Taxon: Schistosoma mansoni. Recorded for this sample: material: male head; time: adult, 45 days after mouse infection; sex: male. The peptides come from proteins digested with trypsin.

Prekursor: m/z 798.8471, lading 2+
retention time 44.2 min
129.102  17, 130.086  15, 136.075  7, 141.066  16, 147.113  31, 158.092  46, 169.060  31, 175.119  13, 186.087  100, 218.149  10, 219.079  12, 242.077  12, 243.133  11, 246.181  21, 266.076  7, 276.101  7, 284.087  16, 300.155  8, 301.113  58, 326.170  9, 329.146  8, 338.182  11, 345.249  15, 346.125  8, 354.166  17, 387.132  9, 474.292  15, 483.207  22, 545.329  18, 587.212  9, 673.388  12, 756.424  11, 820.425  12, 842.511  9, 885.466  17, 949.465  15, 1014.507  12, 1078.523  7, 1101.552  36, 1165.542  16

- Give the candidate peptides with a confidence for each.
    NADMSEEM(ox)QAEVVK [0.99]

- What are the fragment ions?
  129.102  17 [y1-H2O], 130.086  15 [y1-NH3], 136.075  7 [?], 141.066  16 [?], 147.113  31 [y1], 158.092  46 [a2], 169.060  31 [b2-NH3], 175.119  13 [?], 186.087  100 [b2], 218.149  10 [?], 219.079  12 [internal MS], 242.077  12 [?], 243.133  11 [?], 246.181  21 [y2], 266.076  7 [?], 276.101  7 [internal M(ox)Q], 284.087  16 [b3-NH3], 300.155  8 [internal AEV], 301.113  58 [b3], 326.170  9 [?], 329.146  8 [internal QAE], 338.182  11 [?], 345.249  15 [y3], 346.125  8 [internal SEE], 354.166  17 [?], 387.132  9 [?], 474.292  15 [y4], 483.207  22 [?], 545.329  18 [y5], 587.212  9 [?], 673.388  12 [y6], 756.424  11 [y7-CH4SO], 820.425  12 [y7], 842.511  9 [?], 885.466  17 [y8-CH4SO], 949.465  15 [y8], 1014.507  12 [y9-CH4SO], 1078.523  7 [?], 1101.552  36 [?], 1165.542  16 [y10]

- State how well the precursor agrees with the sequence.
  Using the theoretical m/z of 798.8476, one obtains an error of -0.7 ppm.

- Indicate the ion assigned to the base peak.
  m/z 186.087, ion b2, the first 2 residues (NA), charge 1+.